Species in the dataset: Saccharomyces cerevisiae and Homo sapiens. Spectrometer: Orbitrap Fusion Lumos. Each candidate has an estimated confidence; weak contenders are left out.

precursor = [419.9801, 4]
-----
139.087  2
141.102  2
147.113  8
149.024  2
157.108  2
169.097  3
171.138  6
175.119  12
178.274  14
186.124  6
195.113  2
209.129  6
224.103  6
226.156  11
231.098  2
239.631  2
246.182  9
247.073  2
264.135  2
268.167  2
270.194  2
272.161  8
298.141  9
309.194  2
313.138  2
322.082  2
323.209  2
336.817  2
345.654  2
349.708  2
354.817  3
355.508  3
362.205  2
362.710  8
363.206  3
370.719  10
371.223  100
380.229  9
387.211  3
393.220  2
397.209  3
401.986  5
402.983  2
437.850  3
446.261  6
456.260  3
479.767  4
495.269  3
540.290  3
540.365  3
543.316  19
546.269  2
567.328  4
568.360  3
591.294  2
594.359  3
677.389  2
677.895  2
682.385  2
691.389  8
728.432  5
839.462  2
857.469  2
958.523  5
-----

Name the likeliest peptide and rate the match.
{"KPT[+79.9663]AIKTEGKPAEVK": 0.99}

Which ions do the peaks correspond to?
147.113 [y1], 246.182 [y2], 446.261 [y4], 543.316 [y5], 272.161 [y5++], 728.432 [y7], 857.469 [y8], 958.523 [y9], 479.767 [y9++], 226.156 [b2], 591.294 [b5], 839.462 [y8-H2O], 677.389 [y13-H3PO4++], 209.129 [b2-NH3], 309.194 [b3-H3PO4], 380.229 [b4-H3PO4], 298.141 [internal-PAE], 397.209 [internal-PAEV], 677.895 [y13-H3PO4++ isotope]

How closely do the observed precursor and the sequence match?
The computed m/z is 419.9800; the error is therefore +0.2 ppm.

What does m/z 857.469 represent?
m/z 857.469 is identified as y8, representing the last 8 residues (EGKPAEVK), charge 1+.

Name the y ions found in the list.
y1, y2, y4, y5, y7, y8 and y9.